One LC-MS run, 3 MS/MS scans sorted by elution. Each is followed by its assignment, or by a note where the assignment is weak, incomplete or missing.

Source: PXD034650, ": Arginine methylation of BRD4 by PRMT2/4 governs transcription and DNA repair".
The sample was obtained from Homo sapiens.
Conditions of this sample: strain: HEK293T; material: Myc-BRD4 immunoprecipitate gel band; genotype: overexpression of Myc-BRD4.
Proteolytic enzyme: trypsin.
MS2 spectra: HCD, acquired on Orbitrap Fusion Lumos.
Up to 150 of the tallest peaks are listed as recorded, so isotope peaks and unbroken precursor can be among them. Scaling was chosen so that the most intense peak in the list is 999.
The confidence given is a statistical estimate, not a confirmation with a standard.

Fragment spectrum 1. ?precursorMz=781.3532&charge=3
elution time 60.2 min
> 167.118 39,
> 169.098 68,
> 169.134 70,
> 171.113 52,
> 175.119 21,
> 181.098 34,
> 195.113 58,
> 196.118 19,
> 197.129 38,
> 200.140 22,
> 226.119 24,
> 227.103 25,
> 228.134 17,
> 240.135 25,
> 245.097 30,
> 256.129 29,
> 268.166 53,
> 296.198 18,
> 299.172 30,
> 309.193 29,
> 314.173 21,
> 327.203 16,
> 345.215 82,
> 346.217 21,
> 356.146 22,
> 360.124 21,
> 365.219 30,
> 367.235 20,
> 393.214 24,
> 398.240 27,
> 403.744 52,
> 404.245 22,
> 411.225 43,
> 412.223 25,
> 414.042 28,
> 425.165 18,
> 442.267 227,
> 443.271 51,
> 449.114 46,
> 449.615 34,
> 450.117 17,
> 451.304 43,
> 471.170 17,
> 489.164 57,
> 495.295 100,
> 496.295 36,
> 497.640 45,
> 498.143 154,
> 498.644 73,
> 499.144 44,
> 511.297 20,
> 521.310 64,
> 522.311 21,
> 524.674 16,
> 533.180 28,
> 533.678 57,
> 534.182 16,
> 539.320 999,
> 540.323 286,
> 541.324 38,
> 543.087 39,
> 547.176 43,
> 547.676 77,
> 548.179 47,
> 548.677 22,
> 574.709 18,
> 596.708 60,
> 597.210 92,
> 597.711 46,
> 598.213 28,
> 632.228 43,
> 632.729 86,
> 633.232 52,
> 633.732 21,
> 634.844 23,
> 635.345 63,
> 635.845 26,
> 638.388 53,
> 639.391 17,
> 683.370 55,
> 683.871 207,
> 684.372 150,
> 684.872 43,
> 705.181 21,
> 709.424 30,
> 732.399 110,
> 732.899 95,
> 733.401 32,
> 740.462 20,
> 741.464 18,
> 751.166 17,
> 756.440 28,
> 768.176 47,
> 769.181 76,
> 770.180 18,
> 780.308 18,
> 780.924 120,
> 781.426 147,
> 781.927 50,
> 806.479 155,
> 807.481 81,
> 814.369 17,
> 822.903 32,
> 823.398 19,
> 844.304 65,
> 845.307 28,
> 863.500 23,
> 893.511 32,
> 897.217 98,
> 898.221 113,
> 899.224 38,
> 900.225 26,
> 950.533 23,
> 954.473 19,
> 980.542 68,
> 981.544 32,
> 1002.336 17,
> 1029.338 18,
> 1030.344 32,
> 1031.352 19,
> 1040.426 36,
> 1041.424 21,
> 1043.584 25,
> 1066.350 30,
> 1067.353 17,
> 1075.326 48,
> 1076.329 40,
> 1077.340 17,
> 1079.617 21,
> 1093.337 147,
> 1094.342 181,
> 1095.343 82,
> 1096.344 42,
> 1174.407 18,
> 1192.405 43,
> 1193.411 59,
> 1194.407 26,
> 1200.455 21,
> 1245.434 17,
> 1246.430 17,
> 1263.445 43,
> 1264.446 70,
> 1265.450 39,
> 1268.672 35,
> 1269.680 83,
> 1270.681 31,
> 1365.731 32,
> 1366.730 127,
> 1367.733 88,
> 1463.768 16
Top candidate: M(+15.99)PDEPEEPVVAVSSPAVPPPTK plus an iron(III) ion in place of three protons (+52.911 Da), site not determined (90%)
Peak annotations: b2-CH4SO at 181.10, b2 at 245.10, internal-SPA at 256.13, internal-PAV at 268.17, internal-PVV at 296.20, y3-H2O at 327.20, y3 at 345.22, y3 M+1 at 346.22, b3 at 360.12, internal-PAVP at 365.22, internal-PVVA at 367.24, internal-PPPT at 393.21, y8++ at 403.74, y8++ M+1 at 404.25, b4-CH4SO at 425.17, y4 at 442.27, y4 M+1 at 443.27, b4 at 489.16, y5-H2O at 521.31, y5-H2O M+1 at 522.31, y5 at 539.32, y5 M+1 at 540.32, y5 M+2 at 541.32, y6 at 638.39, y6 M+1 at 639.39, y7 at 709.42, b6 at 768.18, y8 at 806.48, y8 M+1 at 807.48, y9 at 893.51, b7 at 897.22, y10 at 980.54, y10 M+1 at 981.54, b9-CH4SO at 1029.34, b9-H2O at 1075.33, b9-H2O M+1 at 1076.33, b9-H2O M+2 at 1077.34, y11 at 1079.62, b9 at 1093.34, b9 M+1 at 1094.34, b9 M+2 at 1095.34, b9 M+3 at 1096.34, b10-H2O at 1174.41, b10 at 1192.41, b10 M+1 at 1193.41, b10 M+2 at 1194.41, b11-H2O at 1245.43, b11-H2O M+1 at 1246.43, b11 at 1263.45

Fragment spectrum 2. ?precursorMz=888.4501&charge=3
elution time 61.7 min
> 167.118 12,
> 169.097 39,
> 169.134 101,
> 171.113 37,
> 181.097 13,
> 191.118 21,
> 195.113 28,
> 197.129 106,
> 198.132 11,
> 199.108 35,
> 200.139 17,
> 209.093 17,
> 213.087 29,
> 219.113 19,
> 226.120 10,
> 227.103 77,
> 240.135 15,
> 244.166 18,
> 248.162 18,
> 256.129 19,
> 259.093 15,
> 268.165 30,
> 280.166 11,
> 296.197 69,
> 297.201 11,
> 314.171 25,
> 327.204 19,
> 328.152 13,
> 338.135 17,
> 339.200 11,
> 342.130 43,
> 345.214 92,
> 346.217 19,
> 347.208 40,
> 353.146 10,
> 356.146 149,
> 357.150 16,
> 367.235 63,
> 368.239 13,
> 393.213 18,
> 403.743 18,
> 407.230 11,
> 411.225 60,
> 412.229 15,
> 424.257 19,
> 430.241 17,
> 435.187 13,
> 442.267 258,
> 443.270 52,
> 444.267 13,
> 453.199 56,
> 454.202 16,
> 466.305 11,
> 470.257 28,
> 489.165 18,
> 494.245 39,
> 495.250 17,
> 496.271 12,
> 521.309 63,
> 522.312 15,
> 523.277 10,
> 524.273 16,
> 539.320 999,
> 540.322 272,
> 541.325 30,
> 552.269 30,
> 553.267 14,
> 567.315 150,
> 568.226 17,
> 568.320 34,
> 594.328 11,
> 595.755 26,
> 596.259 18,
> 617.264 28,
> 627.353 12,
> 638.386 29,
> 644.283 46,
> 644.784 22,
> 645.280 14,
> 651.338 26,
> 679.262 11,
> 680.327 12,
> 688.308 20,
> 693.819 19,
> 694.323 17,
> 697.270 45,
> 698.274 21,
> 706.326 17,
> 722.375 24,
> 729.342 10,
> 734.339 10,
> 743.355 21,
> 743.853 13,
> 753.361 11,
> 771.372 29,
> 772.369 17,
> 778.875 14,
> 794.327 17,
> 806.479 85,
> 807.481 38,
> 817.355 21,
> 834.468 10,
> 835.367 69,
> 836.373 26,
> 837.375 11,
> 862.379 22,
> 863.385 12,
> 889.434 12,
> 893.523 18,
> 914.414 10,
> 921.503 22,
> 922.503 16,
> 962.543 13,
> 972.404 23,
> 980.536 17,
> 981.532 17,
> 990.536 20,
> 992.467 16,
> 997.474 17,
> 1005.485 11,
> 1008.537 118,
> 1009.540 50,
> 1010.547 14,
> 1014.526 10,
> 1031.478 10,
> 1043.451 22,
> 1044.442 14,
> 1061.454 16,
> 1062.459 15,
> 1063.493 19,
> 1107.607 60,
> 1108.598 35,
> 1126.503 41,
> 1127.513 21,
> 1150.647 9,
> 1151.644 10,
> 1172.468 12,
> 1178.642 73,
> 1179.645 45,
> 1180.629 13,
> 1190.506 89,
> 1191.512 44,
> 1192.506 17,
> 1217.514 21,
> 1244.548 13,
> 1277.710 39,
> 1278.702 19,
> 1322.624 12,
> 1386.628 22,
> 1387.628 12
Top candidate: FAKM(+15.99)PDEPEEPVVAVSS(+27.99)PAVPPPTK (65%); FAKM(+15.99)PDEPEEPVVAVS(+27.99)SPAVPPPTK (20%)
The peaks do not settle the modification site.
Peak annotations (best match): internal-PP-CO at 167.12, internal-PA at 169.10, internal-PV-CO at 169.13, internal-VA at 171.11, internal-PT-H2O at 181.10, a2 at 191.12, internal-PP at 195.11, internal-PV at 197.13, internal-PV M+1 at 198.13, internal-PT at 199.11, internal-AK at 200.14, internal-EP-H2O at 209.09, internal-PD at 213.09, b2 at 219.11, internal-EP at 227.10, y2 at 248.16, internal-EE at 259.09, internal-PAV at 268.17, internal-PVV at 296.20, internal-PVV M+1 at 297.20, y3-H2O at 327.20, internal-EPE-H2O at 338.14, internal-PDE at 342.13, y3 at 345.21, y3 M+1 at 346.22, b3 at 347.21, internal-EPE at 356.15, internal-EPE M+1 at 357.15, internal-PVVA at 367.24, internal-PVVA M+1 at 368.24, internal-PPPT at 393.21, y8++ at 403.74, y4-H2O at 424.26, y4 at 442.27, y4 M+1 at 443.27, internal-PEEP at 453.20, internal-PEEP M+1 at 454.20, internal-PVVAV at 466.31, internal-M(+15.99)PDE at 489.17, b4 at 494.25, b4 M+1 at 495.25, y5-H2O at 521.31, y5-H2O M+1 at 522.31, y5 at 539.32, y5 M+1 at 540.32, y5 M+2 at 541.33, internal-PEEPV at 552.27, internal-PEEPV M+1 at 553.27, internal-PDEPE at 568.23, b10++ at 595.76, b10++ M+1 at 596.26, y6 at 638.39, b11++ at 644.28, b11++ M+1 at 644.78, b11++ M+2 at 645.28, internal-PEEPVV at 651.34, b6-H2O at 688.31, b12++ at 693.82, b12++ M+1 at 694.32, internal-PDEPEE at 697.27, internal-PDEPEE M+1 at 698.27, b6 at 706.33, b13-H2O++ at 734.34, b13++ at 743.36, b13++ M+1 at 743.85, b7-CH4SO at 771.37, b7-CH4SO M+1 at 772.37, b14++ at 778.88, y8 at 806.48, y8 M+1 at 807.48, b7-H2O at 817.36, b7 at 835.37, b7 M+1 at 836.37, b7 M+2 at 837.38, b8-H2O at 914.41, y9 at 921.50, y9 M+1 at 922.50, y10-H2O at 990.54, y10 at 1008.54, y10 M+1 at 1009.54, y10 M+2 at 1010.55, b9-H2O at 1043.45, b9-NH3 at 1044.44, b9 at 1061.45, b9 M+1 at 1062.46, y11 at 1107.61, b10-CH4SO at 1126.50, b10-CH4SO M+1 at 1127.51, y12 at 1178.64, y12 M+1 at 1179.65, b10 at 1190.51, b10 M+1 at 1191.51, b10 M+2 at 1192.51, y13 at 1277.71, y13 M+1 at 1278.70, b12-CH4SO at 1322.62, b12 at 1386.63, b12 M+1 at 1387.63

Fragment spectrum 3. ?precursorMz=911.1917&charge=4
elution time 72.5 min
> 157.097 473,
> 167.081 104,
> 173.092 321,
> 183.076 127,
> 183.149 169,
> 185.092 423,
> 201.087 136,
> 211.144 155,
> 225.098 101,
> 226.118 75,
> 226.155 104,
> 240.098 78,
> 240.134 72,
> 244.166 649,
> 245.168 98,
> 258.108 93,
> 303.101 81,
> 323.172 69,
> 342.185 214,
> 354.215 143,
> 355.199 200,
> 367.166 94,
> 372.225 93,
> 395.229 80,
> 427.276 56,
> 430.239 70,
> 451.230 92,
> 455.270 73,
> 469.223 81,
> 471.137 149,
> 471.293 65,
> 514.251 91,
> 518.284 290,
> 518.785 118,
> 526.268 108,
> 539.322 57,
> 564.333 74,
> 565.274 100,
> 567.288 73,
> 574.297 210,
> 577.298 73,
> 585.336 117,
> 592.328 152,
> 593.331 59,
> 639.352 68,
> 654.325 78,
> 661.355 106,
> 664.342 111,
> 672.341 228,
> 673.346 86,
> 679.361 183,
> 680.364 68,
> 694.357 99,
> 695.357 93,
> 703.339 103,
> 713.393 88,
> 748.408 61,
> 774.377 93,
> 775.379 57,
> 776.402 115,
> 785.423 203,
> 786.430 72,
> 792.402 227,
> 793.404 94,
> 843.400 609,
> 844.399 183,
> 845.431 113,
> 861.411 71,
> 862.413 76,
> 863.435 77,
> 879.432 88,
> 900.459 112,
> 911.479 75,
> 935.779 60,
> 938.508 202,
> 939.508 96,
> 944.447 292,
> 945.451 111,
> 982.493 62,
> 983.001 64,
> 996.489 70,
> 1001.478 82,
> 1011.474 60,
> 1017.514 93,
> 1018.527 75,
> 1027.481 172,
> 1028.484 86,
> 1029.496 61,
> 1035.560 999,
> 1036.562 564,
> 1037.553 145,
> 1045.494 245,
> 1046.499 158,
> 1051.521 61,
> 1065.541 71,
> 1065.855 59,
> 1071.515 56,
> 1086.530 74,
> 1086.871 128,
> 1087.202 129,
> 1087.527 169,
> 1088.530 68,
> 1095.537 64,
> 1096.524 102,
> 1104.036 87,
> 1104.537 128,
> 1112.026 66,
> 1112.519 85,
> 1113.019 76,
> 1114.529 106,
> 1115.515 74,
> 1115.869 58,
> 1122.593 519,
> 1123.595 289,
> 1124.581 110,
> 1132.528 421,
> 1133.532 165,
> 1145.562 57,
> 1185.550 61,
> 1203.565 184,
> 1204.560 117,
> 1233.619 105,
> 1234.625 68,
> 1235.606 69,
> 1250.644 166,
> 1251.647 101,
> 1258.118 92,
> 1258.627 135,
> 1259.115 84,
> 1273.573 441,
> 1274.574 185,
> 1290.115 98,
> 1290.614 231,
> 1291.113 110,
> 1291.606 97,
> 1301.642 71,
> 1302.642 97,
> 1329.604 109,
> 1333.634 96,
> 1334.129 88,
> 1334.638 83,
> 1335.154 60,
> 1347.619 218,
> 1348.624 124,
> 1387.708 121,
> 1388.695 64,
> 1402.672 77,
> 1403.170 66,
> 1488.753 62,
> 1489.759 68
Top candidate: EAPSPLMIHSPQM(+15.99)S(+27.99)QFQSLTHQSPPQQNVQPK (40%); EAPSPLMIHSPQM(+15.99)SQFQS(+27.99)LTHQSPPQQNVQPK (35%)
The peaks do not settle the modification site.
Peak annotations (best match): a2 at 173.09, b2-H2O at 183.08, b2 at 201.09, y2-H2O at 226.16, y2 at 244.17, y2 M+1 at 245.17, internal-PPQ at 323.17, internal-PLM at 342.19, y3-H2O at 354.22, y3-NH3 at 355.20, b4-H2O at 367.17, y3 at 372.23, internal-PSPL at 395.23, internal-PPQQ at 451.23, internal-PLMI at 455.27, internal-MIHS at 469.22, y4 at 471.29, y9++ at 518.28, y9++ M+1 at 518.79, internal-PSPLM at 526.27, internal-PPQQN at 565.27, internal-PQQNV at 567.29, b6-H2O at 577.30, y5 at 585.34, internal-PLMIH at 592.33, internal-PLMIH M+1 at 593.33, internal-PSPLMI at 639.35, internal-PPQQNV at 664.34, internal-PLMIHS at 679.36, internal-PLMIHS M+1 at 680.36, y12++ at 694.36, y6 at 713.39, y16-NH3++ at 900.46, y8 at 938.51, y8 M+1 at 939.51, y17++ at 982.49, y17++ M+1 at 983.00, y9 at 1035.56, y9 M+1 at 1036.56, y28+++ at 1086.53, y28+++ M+1 at 1086.87, y28+++ M+2 at 1087.20, y28+++ M+3 at 1087.53, y19-NH3++ at 1095.54, y19++ at 1104.04, y19++ M+1 at 1104.54, y10 at 1122.59, y10 M+1 at 1123.60, y11-NH3 at 1233.62, y11-NH3 M+1 at 1234.63, y11 at 1250.64, y11 M+1 at 1251.65, y22-CH4SO++ at 1258.12, y22-CH4SO++ M+1 at 1258.63, y22++ at 1290.12, y22++ M+1 at 1290.61, y22++ M+2 at 1291.11, y22++ M+3 at 1291.61, y23-CH4SO++ at 1301.64, y23++ at 1333.63, y23++ M+1 at 1334.13, y23++ M+2 at 1334.64, y12 at 1387.71, y13 at 1488.75, y13 M+1 at 1489.76